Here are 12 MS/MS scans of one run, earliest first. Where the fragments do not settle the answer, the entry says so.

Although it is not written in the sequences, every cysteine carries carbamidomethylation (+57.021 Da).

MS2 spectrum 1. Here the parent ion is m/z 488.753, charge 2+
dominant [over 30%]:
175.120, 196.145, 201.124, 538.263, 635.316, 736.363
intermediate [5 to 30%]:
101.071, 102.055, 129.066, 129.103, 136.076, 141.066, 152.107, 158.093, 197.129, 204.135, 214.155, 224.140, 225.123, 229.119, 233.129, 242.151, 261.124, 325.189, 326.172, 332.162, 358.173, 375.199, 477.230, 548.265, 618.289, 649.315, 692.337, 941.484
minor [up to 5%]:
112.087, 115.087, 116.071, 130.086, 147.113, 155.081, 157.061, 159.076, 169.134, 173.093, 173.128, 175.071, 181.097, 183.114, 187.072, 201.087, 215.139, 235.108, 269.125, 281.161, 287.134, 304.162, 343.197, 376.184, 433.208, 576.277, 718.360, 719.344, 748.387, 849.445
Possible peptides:
  DLVTATGDGK (0.90)
Explained intensity: 16% | Order not fixed by the main ion series: D1-L2, G7-D8
What each peak is: 129.103 = y1-H2O, 130.086 = y1-NH3, 147.113 = y1, 201.124 = a2, 204.135 = y2, 229.119 = b2, 358.173 = y4-H2O, 376.184 = y4, 477.230 = y5, 548.265 = y6, 649.315 = y7, 748.387 = y8

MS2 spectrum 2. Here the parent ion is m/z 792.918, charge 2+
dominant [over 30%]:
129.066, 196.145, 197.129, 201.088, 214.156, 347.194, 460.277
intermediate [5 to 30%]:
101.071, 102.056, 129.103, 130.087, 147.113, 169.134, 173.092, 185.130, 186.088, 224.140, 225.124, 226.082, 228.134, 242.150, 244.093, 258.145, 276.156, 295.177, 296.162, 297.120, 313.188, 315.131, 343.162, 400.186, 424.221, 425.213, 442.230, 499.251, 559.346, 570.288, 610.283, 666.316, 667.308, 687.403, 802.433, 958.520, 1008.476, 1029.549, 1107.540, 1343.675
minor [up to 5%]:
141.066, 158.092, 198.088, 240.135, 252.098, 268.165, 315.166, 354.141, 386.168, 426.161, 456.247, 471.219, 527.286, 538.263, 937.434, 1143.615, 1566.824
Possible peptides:
  QIAENAGVDGAVIAEK (0.99)
Explained intensity: 81% | Order not fixed by the main ion series: Q1-I2, G7-V8, G10-A11
What each peak is: 101.071 = a1, 102.056 = immonium E, 129.066 = int AG, 129.103 = y1-H2O, 130.087 = y1-NH3, 147.113 = y1, 158.092 = int NA-CO, 173.092 = int AE-CO, 185.130 = int IA, 186.088 = int NA, 201.088 = int AE, 214.156 = a2, 224.140 = b2-H2O, 225.124 = b2-NH3, 226.082 = int EN-H2O, 228.134 = int AGV, 242.150 = b2, 244.093 = int EN, 258.145 = y2-H2O, 276.156 = y2, 295.177 = b3-H2O, 296.162 = b3-NH3, 297.120 = int AEN-H2O, 313.188 = b3, 315.131 = int AEN, 343.162 = int AGVD, 347.194 = y3, 386.168 = int AENA, 424.221 = b4-H2O, 442.230 = b4, 460.277 = y4, 538.263 = b5-H2O, 559.346 = y5, 610.283 = b6-NH3, 666.316 = b7-H2O, 667.308 = b7-NH3, 687.403 = y7, 802.433 = y8, 937.434 = b10-H2O, 958.520 = y10, 1008.476 = b11-H2O, 1029.549 = y11, 1107.540 = b12-H2O, 1143.615 = y12, 1343.675 = y14

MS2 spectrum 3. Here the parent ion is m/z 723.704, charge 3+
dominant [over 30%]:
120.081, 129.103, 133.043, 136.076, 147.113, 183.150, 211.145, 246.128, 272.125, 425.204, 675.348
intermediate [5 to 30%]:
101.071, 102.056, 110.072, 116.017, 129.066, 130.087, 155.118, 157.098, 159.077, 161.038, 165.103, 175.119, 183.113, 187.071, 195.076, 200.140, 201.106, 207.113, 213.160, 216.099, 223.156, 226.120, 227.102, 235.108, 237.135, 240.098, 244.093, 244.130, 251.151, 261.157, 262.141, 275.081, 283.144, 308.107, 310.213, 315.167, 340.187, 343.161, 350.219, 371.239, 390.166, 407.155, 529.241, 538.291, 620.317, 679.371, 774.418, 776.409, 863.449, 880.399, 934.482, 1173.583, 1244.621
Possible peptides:
  CIPIVADSYVDKEFGTGAVK (0.60)
What each peak is: 102.056 = immonium E, 120.081 = immonium F, 129.103 = y1-H2O, 130.087 = y1-NH3, 133.043 = a1, 136.076 = immonium Y, 147.113 = y1, 216.099 = int GTG, 246.128 = a2, 310.213 = int PIV, 340.187 = y7(2+), 679.371 = y7
Likely co-fragmented peptide: VGDAYFCNAGDNIVHIYDK, 3+, precursor 724.33. Ions: 157.098 = b2, 262.141 = y2, 272.125 = b3, 343.161 = b4, 425.204 = y3, 538.291 = y4, 675.348 = y5, 774.418 = y6, 1173.583 = y10, 1244.621 = y11

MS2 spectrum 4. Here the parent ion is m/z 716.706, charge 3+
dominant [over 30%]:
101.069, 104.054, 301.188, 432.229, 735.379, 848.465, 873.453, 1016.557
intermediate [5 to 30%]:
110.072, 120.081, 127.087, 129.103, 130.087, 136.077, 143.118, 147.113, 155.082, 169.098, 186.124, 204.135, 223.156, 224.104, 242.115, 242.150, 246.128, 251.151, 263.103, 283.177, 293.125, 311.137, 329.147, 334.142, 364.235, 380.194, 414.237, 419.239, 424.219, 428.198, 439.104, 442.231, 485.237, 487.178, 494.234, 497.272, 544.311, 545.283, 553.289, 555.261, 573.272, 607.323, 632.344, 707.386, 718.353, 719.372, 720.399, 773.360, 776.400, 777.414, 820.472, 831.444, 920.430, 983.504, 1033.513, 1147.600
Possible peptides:
  AGLNEIHLPAMQPGSSIMPGK (0.99)
Explained intensity: 74% | Order not fixed by the main ion series: A1-L3, N4-E5, I6-H7, P9-A10, S16-I17
What each peak is: 104.054 = immonium M, 110.072 = immonium H, 127.087 = int PG-CO, 129.103 = y1-H2O, 130.087 = y1-NH3, 147.113 = y1, 155.082 = int PG, 169.098 = int PA, 186.124 = y2-H2O, 204.135 = y2, 223.156 = int IH-CO, 224.104 = int PGS-H2O, 242.115 = int PGS, 242.150 = b3, 251.151 = int IH, 283.177 = y3-H2O, 301.188 = y3, 329.147 = int PGSS, 364.235 = int IHL, 380.194 = y8-NH3(2+), 419.239 = int HLPA, 428.198 = int PAMQ, 432.229 = y4, 442.231 = int PGSSI, 485.237 = b5, 494.234 = int NEIH, 573.272 = int PGSSIM, 632.344 = y6, 707.386 = a7, 718.353 = b7-NH3, 719.372 = y7, 735.379 = b7, 776.400 = y8, 820.472 = a8, 831.444 = b8-NH3, 848.465 = b8, 873.453 = y9, 983.504 = y10-H2O, 1016.557 = b10, 1147.600 = b11

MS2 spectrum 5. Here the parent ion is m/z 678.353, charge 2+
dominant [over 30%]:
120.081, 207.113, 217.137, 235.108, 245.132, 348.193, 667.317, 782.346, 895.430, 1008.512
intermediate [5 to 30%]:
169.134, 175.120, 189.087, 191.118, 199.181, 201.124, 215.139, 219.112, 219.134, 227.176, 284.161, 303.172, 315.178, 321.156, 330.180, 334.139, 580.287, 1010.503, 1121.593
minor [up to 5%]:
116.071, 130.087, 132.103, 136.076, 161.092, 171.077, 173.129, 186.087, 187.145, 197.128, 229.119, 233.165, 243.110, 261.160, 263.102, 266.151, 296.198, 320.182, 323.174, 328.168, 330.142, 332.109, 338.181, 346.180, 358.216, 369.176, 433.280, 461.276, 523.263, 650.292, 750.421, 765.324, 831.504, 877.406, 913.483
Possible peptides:
  SFLLLDSGGQYR (0.99)
Explained intensity: 76% | Order not fixed by the main ion series: S1-F2, G9-Q10
What each peak is: 120.081 = immonium F, 136.076 = immonium Y, 175.120 = y1, 186.087 = int GQ, 199.181 = int LL-CO, 201.124 = int LD-CO, 207.113 = a2, 227.176 = int LL, 229.119 = int LD, 233.165 = int FL-CO, 235.108 = b2, 243.110 = int GGQ, 261.160 = int FL, 321.156 = y2-NH3, 330.142 = int SGGQ, 330.180 = b3-H2O, 338.181 = y2, 348.193 = b3, 433.280 = a4, 461.276 = b4, 523.263 = y4, 580.287 = y5, 650.292 = y6-NH3, 667.317 = y6, 765.324 = y7-NH3, 782.346 = y7, 895.430 = y8, 1008.512 = y9, 1121.593 = y10

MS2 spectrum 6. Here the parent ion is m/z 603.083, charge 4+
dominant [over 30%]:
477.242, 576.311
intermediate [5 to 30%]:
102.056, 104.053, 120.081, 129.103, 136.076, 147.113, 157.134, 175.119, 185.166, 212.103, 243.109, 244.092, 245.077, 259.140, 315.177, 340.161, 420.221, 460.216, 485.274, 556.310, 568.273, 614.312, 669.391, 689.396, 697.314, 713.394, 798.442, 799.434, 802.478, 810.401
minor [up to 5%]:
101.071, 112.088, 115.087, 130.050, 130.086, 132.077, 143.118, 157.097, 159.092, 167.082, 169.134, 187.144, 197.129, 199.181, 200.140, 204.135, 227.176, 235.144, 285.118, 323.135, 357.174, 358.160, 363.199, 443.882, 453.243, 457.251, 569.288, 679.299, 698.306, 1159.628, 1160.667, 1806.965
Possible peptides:
  ALKDAGLEPNQIDEILLVGGSTR (0.98)
Explained intensity: 70% | Order not fixed by the main ion series: A1-G6, P9-I12, D13-I15, S21-T22
What each peak is: 101.071 = immonium Q, 102.056 = immonium E, 112.088 = immonium R-NH3, 129.103 = int VG-CO, 157.097 = int VG, 157.134 = a2, 175.119 = y1, 199.181 = int IL-CO, 212.103 = int PN, 227.176 = int IL, 243.109 = int NQ, 244.092 = int DAG, 245.077 = int DE, 259.140 = y2-NH3, 340.161 = int PNQ, 358.160 = int IDE, 363.199 = y3, 420.221 = y4, 453.243 = int PNQI, 460.216 = y5-NH3, 477.242 = y5, 556.310 = b6, 568.273 = int PNQID, 576.311 = y6, 669.391 = b7, 689.396 = y7, 697.314 = int PNQIDE, 798.442 = b8, 802.478 = y8, 1159.628 = y11

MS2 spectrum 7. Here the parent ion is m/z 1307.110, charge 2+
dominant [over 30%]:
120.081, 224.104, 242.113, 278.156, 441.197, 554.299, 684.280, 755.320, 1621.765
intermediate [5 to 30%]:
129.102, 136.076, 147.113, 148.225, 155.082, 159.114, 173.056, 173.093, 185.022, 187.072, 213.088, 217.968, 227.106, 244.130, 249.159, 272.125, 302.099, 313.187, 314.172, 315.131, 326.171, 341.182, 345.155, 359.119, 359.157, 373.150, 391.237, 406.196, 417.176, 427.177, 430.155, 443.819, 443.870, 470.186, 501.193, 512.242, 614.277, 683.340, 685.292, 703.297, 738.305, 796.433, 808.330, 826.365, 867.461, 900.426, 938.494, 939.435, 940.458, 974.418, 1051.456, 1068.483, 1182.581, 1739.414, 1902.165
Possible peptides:
  ATSVGDEGGFAPDIDNEAALEYIMK (0.90)
Explained intensity: 61% | Order not fixed by the main ion series: A1-T2, S3-A11, P12-E17
What each peak is: 120.081 = immonium F, 129.102 = y1-H2O, 136.076 = immonium Y, 147.113 = y1, 155.082 = b2-H2O, 173.056 = int GD, 173.093 = b2, 187.072 = int EG, 213.088 = int PD, 242.113 = b3-H2O, 244.130 = int SVG, 272.125 = int VGD, 278.156 = y2, 302.099 = int GDE, 314.172 = int ALE, 315.131 = int NEA, 326.171 = int PDI, 341.182 = b4-H2O, 359.119 = int DNE, 359.157 = int SVGD, 391.237 = y3, 406.196 = int LEY, 430.155 = int DNEA, 441.197 = int PDID, 554.299 = y4, 683.340 = y5, 684.280 = int PDIDNE, 796.433 = y6, 867.461 = y7, 938.494 = y8, 940.458 = y17-NH3(2+), 974.418 = b11-H2O, 1621.765 = y14

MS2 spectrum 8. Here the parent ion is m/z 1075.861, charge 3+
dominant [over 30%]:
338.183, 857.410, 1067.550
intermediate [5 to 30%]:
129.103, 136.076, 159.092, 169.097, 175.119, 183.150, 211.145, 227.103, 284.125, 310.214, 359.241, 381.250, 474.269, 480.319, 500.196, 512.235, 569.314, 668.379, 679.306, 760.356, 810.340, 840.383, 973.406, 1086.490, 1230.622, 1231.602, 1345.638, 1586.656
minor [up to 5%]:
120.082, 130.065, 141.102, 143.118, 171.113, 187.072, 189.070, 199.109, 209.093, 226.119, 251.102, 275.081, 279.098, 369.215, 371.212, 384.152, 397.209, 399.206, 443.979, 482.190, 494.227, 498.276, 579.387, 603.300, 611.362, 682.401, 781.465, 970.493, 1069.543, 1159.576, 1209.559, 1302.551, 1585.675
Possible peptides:
  MGIPIVAVVDTNCNPEGIDYPIPGNDDAIR (0.90)
Explained intensity: 71% | Order not fixed by the main ion series: M1-G2, I3-P4, I5-V6, V9-I18, G24-D26, A28-I29
What each peak is: 136.076 = immonium Y, 143.118 = int GI-CO, 171.113 = int GI, 175.119 = y1, 183.150 = int IP-CO, 187.072 = int EG, 189.070 = b2, 199.109 = int PE-CO, 209.093 = int PE-H2O, 211.145 = int IP, 227.103 = int PE, 251.102 = int DY-CO, 275.081 = int NC, 279.098 = int DY, 284.125 = int PEG, 310.214 = int PIV, 359.241 = y3, 371.212 = a4, 381.250 = int GIPI, 384.152 = int PGND, 397.209 = int PEGI, 399.206 = b4, 474.269 = y4, 480.319 = int PIVAV, 512.235 = int PEGID, 579.387 = int PIVAVV, 611.362 = b6, 682.401 = b7, 760.356 = y7, 781.465 = b8, 840.383 = y8-NH3, 857.410 = y8, 970.493 = y9, 1067.550 = y10, 1230.622 = y11, 1345.638 = y12

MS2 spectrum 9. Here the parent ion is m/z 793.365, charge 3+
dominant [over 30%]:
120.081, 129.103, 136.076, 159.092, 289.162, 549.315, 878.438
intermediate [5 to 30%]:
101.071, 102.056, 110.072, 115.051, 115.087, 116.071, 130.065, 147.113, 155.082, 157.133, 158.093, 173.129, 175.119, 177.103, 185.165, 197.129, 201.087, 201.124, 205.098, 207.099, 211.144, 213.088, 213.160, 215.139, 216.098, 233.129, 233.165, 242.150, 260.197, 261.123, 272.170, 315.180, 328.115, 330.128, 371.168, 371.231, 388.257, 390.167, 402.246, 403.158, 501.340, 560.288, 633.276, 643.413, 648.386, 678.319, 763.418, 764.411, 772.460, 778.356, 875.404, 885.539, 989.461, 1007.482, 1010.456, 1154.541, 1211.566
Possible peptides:
  SNWKFDPYEGFEDDVFIGGR (0.99)
Explained intensity: 61% | Order not fixed by the main ion series: S1-D6, Y8-E9
What each peak is: 102.056 = immonium E, 115.051 = int GG, 120.081 = immonium F, 136.076 = immonium Y, 158.093 = y1-NH3, 159.092 = immonium W, 175.119 = y1, 177.103 = int GF-CO, 205.098 = int GF, 213.088 = int DP, 233.129 = int PY-CO, 261.123 = int PY, 289.162 = y3, 315.180 = int WK, 330.128 = int DDV, 390.167 = int PYE, 402.246 = y4, 549.315 = y5, 648.386 = y6, 763.418 = y7, 778.356 = b6, 875.404 = b7, 878.438 = y8, 989.461 = y9-H2O, 1007.482 = y9, 1154.541 = y10, 1211.566 = y11
Likely co-fragmented peptide: ASM(ox)MTITNPDDLNAIEAALQLK, 3+, precursor 792.73. Ions: 147.113 = y1, 260.197 = y2, 388.257 = y3, 501.340 = y4, 643.413 = y6, 772.460 = y7, 885.539 = y8

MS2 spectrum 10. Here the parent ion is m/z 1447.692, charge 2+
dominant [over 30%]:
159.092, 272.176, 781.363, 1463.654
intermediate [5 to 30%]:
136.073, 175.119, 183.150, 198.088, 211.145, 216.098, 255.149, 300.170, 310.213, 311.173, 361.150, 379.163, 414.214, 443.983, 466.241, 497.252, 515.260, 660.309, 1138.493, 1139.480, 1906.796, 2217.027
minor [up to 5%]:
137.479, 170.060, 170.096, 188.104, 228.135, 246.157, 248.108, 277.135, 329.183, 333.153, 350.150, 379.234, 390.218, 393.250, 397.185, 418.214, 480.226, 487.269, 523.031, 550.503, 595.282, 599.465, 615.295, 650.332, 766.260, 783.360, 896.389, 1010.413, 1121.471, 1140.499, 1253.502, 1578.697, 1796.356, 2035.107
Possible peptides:
  WINTYPIVSIEDPLDQNDWEGYAR (0.99)
Explained intensity: 83% | Order not fixed by the main ion series: W1-I2, P6-E11, P13-D15, Q16-N17, G21-Y22
What each peak is: 136.073 = immonium Y, 159.092 = immonium W, 175.119 = y1, 183.150 = int PI-CO, 188.104 = int NT-CO, 198.088 = int NT-H2O, 211.145 = int PI, 216.098 = int NT, 228.135 = int IN, 246.157 = y2, 272.176 = a2, 300.170 = b2, 310.213 = int PIV, 311.173 = int INT-H2O, 329.183 = int INT, 361.150 = int NTY-H2O, 379.163 = int NTY, 397.185 = b3-NH3, 414.214 = b3, 466.241 = y4, 487.269 = a4, 497.252 = b4-H2O, 515.260 = b4, 595.282 = y5, 660.309 = b5-H2O, 781.363 = y6, 896.389 = y7, 1121.471 = y9-NH3, 1138.493 = y9, 1463.654 = y12, 1578.697 = y13, 2217.027 = y19

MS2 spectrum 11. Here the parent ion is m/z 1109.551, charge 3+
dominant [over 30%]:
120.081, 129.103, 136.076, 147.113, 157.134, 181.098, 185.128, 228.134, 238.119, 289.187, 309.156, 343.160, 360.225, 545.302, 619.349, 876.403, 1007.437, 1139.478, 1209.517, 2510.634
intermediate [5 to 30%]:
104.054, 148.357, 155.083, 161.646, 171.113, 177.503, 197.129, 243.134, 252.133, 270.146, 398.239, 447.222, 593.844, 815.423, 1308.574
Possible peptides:
  IAFDSVNLDVKDYLVGPTAVAMMSEDANAAAK (0.90)
Explained intensity: 62% | Order not fixed by the main ion series: I1-A2, F3-D4, S5-A19, A21-M22, S24-D26, A27-N28
What each peak is: 104.054 = immonium M, 120.081 = immonium F, 129.103 = y1-H2O, 136.076 = immonium Y, 147.113 = y1, 157.134 = a2, 171.113 = int AV, 185.128 = b2, 228.134 = int NL, 252.133 = int PTA-H2O, 270.146 = int PTA, 289.187 = y3, 343.160 = int NLD, 360.225 = y4, 447.222 = b4, 545.302 = y6, 876.403 = y9, 1007.437 = y10, 1209.517 = y12, 1308.574 = y13

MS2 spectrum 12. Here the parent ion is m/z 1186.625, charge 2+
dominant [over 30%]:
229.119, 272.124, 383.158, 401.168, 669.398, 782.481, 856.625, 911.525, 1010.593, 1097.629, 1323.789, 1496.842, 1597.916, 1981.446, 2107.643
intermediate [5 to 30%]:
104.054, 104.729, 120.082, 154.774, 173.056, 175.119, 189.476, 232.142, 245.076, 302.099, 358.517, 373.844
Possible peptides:
  VGDEVEFTGDLLSVELGPGLLGR (0.90)
Explained intensity: 70% | Order not fixed by the main ion series: V1-D3, V5-D10, G17-L21
What each peak is: 120.082 = immonium F, 173.056 = int GD, 175.119 = y1, 229.119 = int EV, 232.142 = y2, 245.076 = int DE, 272.124 = b3, 302.099 = int GDE, 383.158 = b4-H2O, 401.168 = b4, 669.398 = y7, 782.481 = y8, 911.525 = y9, 1010.593 = y10, 1097.629 = y11, 1323.789 = y13

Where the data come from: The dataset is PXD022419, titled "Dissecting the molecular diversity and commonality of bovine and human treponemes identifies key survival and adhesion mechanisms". The protease here was trypsin. Mass spectrometer used: Q Exactive.